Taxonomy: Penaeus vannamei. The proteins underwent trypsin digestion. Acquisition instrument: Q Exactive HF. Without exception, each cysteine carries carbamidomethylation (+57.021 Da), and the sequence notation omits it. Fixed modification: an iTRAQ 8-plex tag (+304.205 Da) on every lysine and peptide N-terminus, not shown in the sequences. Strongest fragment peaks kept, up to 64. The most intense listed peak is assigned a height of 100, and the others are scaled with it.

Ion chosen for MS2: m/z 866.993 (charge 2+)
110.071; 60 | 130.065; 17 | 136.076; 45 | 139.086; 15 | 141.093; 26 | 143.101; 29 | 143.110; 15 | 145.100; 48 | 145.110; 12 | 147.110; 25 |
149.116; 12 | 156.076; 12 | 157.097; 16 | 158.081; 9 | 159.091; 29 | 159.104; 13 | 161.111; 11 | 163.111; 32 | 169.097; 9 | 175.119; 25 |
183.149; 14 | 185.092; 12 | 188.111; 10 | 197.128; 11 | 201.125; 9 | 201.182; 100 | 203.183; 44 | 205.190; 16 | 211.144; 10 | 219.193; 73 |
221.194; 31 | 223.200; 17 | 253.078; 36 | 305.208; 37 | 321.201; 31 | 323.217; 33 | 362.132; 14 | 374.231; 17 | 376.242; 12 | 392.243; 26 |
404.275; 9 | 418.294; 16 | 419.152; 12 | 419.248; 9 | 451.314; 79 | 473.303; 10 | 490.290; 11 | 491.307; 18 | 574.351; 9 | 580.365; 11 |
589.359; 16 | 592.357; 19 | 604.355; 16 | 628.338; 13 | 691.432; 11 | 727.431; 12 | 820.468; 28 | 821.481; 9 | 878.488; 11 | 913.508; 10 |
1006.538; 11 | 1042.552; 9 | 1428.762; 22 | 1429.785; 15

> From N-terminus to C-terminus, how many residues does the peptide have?
9 residues.

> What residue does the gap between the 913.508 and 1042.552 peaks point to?
A difference of 129.044 is observed; it matches glutamate (E), residue mass 129.043.

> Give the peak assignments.
Imm-W (159.091); b1 (392.243); y1 (451.314); b2-H2O (473.303); b2 (491.307); b3-H2O (574.351); y2 (580.365); b3 (592.357); b4 (691.432); y3 (727.431); b5 (820.468); y4 (913.508); b6 (1006.538); y5 (1042.552)

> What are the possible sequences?
SVTVEWFEK
Probability correct: 99%

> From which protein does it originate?
Kinesin-like protein (C7M84_008638, A0A3R7M4V9), residues 18 to 26 (shared; other genes: 1).

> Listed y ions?
y1, y2, y3, y4 and y5.

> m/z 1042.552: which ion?
m/z 1042.552, ion y5, the last 5 residues (EWFEK), charge 1+.